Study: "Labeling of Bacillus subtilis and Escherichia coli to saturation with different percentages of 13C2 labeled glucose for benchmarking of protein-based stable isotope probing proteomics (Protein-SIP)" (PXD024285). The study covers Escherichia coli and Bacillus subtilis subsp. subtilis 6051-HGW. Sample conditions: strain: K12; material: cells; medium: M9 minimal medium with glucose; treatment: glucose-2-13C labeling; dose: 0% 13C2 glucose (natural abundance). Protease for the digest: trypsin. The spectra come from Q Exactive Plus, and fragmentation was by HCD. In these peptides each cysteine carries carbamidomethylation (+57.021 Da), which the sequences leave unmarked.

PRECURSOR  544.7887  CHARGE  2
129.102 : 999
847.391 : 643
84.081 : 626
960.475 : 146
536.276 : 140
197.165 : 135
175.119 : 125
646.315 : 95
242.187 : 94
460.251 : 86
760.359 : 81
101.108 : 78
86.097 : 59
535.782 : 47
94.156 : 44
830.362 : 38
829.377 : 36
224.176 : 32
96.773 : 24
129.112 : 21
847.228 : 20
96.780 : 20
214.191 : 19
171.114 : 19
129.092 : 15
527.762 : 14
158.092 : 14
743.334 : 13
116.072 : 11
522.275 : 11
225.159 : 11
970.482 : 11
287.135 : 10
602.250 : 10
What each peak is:
175.12	y1
460.25	y4
646.32	y6
760.36	y7
847.39	y8
960.48	y9
242.19	b2
158.09	y1-NH3
287.14	y2-NH3
743.33	y7-NH3
829.38	y8-H2O
830.36	y8-NH3
224.18	b2-H2O
225.16	b2-NH3
101.11	a1
214.19	a2
535.78	precursor-H2O++
536.28	precursor-NH3++
84.08	imm(K-NH3)
86.10	imm(L/I)
129.11	imm(R)
Interpretation: KISNGEGVER 0.99
Modified residues: none | Elemental formula: C44H77N15O17 | Precursor mass error: +0.6 ppm | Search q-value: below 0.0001 | Source protein: Large ribosomal subunit protein bL19 (rplS, P0A7K8) | Protein positions: 63-72 | Organism: Escherichia coli | Measured neutral mass: 1087.563 Da | Order not shown by the fragments: G5-E6, G7-E9